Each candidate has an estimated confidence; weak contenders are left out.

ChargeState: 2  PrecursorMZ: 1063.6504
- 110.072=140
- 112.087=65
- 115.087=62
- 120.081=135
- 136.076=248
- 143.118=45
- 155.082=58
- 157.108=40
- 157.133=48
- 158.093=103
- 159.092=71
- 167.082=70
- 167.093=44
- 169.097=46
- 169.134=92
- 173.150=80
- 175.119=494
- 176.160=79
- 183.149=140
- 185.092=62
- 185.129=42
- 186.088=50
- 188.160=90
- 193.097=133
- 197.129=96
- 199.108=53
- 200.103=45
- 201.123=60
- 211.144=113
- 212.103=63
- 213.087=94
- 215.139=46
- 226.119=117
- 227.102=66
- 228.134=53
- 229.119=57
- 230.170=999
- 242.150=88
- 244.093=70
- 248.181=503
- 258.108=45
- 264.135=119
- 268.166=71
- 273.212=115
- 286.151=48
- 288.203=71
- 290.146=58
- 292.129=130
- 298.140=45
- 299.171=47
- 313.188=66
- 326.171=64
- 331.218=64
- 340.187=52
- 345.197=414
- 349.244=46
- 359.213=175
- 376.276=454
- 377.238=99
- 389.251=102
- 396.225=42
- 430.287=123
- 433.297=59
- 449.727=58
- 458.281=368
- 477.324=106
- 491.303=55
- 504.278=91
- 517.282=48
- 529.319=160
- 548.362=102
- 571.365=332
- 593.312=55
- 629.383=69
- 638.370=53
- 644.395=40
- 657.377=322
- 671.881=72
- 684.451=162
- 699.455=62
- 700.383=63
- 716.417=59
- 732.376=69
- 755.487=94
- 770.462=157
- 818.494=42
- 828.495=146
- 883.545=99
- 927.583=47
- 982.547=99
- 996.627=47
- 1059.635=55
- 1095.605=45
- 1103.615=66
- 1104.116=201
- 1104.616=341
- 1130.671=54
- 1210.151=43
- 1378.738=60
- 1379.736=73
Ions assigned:
230.170 tag ion
331.218 a(1)
359.213 b(1)
376.276 y(1)
430.287 a(2)
458.281 b(2)
477.324 y(2)
548.362 y(3)
571.365 b(3)
684.451 b(4)
755.487 b(5)
818.494 y(6)
883.545 b(6)
996.627 b(7)
1059.635 y(9)
1130.671 y(10)
Proposed sequence: (+229.16)-EVLIAQIAGAINGVATK(+229.16)
Assignment confidence: confident, 99%
Other possibilities: none close
PTMs: a TMT 6/10/11-plex tag on the N-terminus and a TMT 6/10/11-plex tag on K17
Chemical formula: C90[13C]8H170N22[15N]2O27
Precursor mass error: -0.7 ppm
Intensity explained: 29%
Bonds covered: 12 of 16
Protein: Large ribosomal subunit protein uL10 (rplJ, Q31QK5)
Position in protein: 134-150
Residues whose order the peaks leave open: G9-I11, N12-V14

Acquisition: Origin (species): Synechococcus elongatus PCC 7942 = FACHB-805. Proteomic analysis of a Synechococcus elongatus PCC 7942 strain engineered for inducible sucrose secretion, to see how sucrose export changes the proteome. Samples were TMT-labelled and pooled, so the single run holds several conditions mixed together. Experimental condition: strain: PCC 7942. Proteolytic enzyme: trypsin. The mass spectrometer used for acquisition was Q Exactive HF.